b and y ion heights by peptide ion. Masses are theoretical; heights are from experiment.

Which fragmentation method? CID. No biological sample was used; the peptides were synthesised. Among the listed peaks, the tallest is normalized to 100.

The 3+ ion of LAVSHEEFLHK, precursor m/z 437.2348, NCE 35
147.1128 1 y1
185.1284 16 b2
199.1315 1 y3++
254.6475 1 b5++
272.6657 1 y4++
284.1717 2 y2
284.1969 2 b3
319.1689 1 b6++
337.1870 1 y5++
371.2289 1 b4
383.6901 1 b7++
397.2558 1 y3
401.7083 1 y6++
457.2243 1 b8++
470.2378 5 y7++
508.2878 1 b5
513.7538 20 y8++
513.7664 20 b9++
544.3242 1 y4
563.2880 100 y9++
582.2958 5 b10++
598.8066 72 y10++
637.3304 1 b6
673.3668 1 y5
766.3730 1 b7
802.4094 1 y6
913.4414 1 b8
1026.5004 1 y8
1026.5255 1 b9

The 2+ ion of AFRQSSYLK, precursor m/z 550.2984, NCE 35
219.1128 24 b2
260.1969 12 y2
299.1658 1 y5++
339.1719 1 b6++
363.1951 1 y6++
375.2139 9 b3
420.7036 3 b7++
423.2602 4 y3
441.2456 4 y7++
477.2456 6 b8++
503.2725 4 b4
510.2922 33 y4
514.7798 6 y8++
590.3045 10 b5
597.3243 5 y5
677.3365 9 b6
725.3828 6 y6
840.3999 63 b7
881.4839 4 y7
953.4839 100 b8

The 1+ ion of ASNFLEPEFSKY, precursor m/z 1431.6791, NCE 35
420.1878 1 b4
533.2719 1 b5
544.2766 7 y4
662.3144 3 b6
673.3192 1 y5
759.3672 1 b7
770.3719 100 y6
888.4098 2 b8
899.4146 6 y7
1012.4986 5 y8
1035.4781 8 b9
1122.5103 7 b10
1159.5670 6 y9
1250.6052 4 b11
1273.6100 6 y10
1360.6420 1 y11

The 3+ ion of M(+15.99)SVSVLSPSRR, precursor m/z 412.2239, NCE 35
166.1137 1 y2++
175.1190 2 y1
209.6297 1 y3++
235.0747 21 b2
258.1561 6 y4++
301.6721 15 y5++
331.2201 1 y2
334.1431 17 b3
358.2141 39 y6++
407.7483 6 y7++
418.2521 1 y3
421.1751 1 b4
451.2643 100 y8++
500.7986 89 y9++
515.3049 2 y4
520.2436 1 b5
530.7764 1 b10++
544.3146 50 y10++
602.3369 1 y5
633.3276 1 b6
720.3597 1 b7
814.4894 1 y7
817.4124 1 b8

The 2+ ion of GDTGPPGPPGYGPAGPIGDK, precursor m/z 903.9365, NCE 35
262.1397 1 y2
274.1034 1 b3
319.1612 6 y3
331.1248 1 b4
428.1776 2 b5
432.2453 1 y4
516.2615 1 y11++
525.2303 1 b6
529.2980 7 y5
582.2518 6 b7
586.3195 11 y6
613.3142 2 y13++
641.8250 1 y14++
657.3566 1 y7
679.3046 1 b8
690.3513 2 y15++
738.8777 100 y16++
754.4094 12 y8
767.3884 33 y17++
776.3574 1 b9
811.4308 29 y9
817.9123 21 y18++
833.3788 2 b10
875.4258 1 y19++
974.4942 5 y10
996.4421 13 b11
1031.5156 4 y11
1053.4636 6 b12
1128.5684 8 y12
1150.5164 1 b13
1221.5535 7 b14
1225.6212 35 y13
1278.5750 5 b15
1282.6426 7 y14
1375.6277 1 b16
1379.6954 17 y15
1476.7482 1 y16
1488.7118 10 b17
1533.7697 1 y17
1545.7333 2 b18
1660.7601 2 b19

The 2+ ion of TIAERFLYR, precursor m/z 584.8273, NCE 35
175.1190 20 y1
215.1390 17 b2
286.1635 4 b5++
286.1761 4 b3
338.1823 13 y2
359.6978 1 b6++
377.7216 100 y5++
415.2187 2 b4
416.2398 2 b7++
442.2429 3 y6++
451.2664 12 y3
477.7614 14 y7++
534.3035 9 y8++
571.3198 14 b5
598.3348 41 y4
718.3882 7 b6
754.4359 3 y5
831.4723 32 b7
883.4785 1 y6
954.5156 8 y7
994.5356 77 b8

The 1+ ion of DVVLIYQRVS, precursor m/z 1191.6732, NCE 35
361.2194 1 y3
427.2551 8 b4
489.2780 2 y4
540.3392 5 b5
652.3413 3 y5
703.4025 3 b6
765.4254 4 y6
831.4611 1 b7
878.5094 2 y7
977.5778 3 y8
987.5622 64 b8
1076.6462 100 y9
1086.6306 47 b9

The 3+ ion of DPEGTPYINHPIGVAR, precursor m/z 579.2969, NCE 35
173.1159 1 y3++
175.1190 1 y1
201.6266 1 y4++
213.0870 4 b2
246.1561 1 y2
258.1686 1 y5++
306.6950 3 y6++
342.1296 11 b3
345.2245 1 y3
375.2245 1 y7++
399.1510 3 b4
402.2459 1 y4
432.2459 6 y8++
488.7880 4 y9++
500.1987 27 b5
515.3300 2 y5
562.7540 5 b10++
570.3196 12 y10++
597.2515 1 b6
611.2804 1 b11++
612.3828 8 y6
618.8460 100 y11++
667.8224 1 b12++
669.3699 22 y12++
697.8806 57 y13++
745.8674 1 b14++
749.4417 1 y7
760.3148 1 b7
762.4019 18 y14++
781.3859 1 b15++
810.9283 1 y15++
863.4846 2 y8
873.3989 1 b8
976.5687 1 y9
987.4418 1 b9
1124.5007 1 b10
1139.6320 1 y10
1236.6848 1 y11

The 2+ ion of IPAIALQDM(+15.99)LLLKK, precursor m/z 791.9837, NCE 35
275.2078 10 y2
282.1812 26 b3
388.2918 15 y3
395.2653 11 b4
466.3024 34 b5
501.3759 12 y4
559.3361 6 y9++
579.3865 20 b6
594.8547 17 y10++
614.4600 9 y5
651.3967 31 y11++
686.9153 21 y12++
707.4450 24 b7
735.4417 100 y13++
761.4954 93 y6
822.4720 57 b8
876.5223 36 y7
969.5074 16 b9
1004.5809 48 y8
1082.5914 28 b10
1117.6649 57 y9
1188.7020 67 y10
1195.6755 37 b11
1301.7861 10 y11
1308.7595 34 b12
1372.8232 16 y12
1436.8545 12 b13
1469.8760 2 y13

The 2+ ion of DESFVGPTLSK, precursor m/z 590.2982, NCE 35
234.1448 4 y2
245.0768 14 b2
273.1683 1 y5++
332.1089 8 b3
347.2289 2 y3
351.2133 1 y7++
424.7475 1 y8++
448.2766 1 y4
468.2635 5 y9++
479.1772 11 b4
545.3293 15 y5
578.2457 45 b5
602.3508 100 y6
635.2672 7 b6
701.4192 52 y7
732.3199 1 b7
833.3676 2 b8
848.4876 14 y8
935.5197 34 y9
946.4517 6 b9
1033.4836 3 b10
1064.5623 1 y10

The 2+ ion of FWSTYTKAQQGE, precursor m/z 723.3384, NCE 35
205.0819 1 y2
333.1405 14 y3
334.1550 53 b2
381.1931 1 y7++
421.1870 10 b3
457.7240 1 b7++
461.1991 6 y4
493.2425 1 b8++
513.2485 2 y9++
522.2347 3 b4
532.2361 16 y5
557.2719 7 b9++
621.3011 39 b10++
649.8042 25 y11++
649.8118 25 b11++
660.3311 32 y6
685.2980 18 b5
761.3788 79 y7
786.3457 10 b6
914.4407 14 b7
924.4421 39 y8
985.4778 17 b8
1025.4899 27 y9
1112.5219 100 y10
1113.5364 93 b9
1241.5950 7 b10
1298.6012 1 y11
1298.6165 1 b11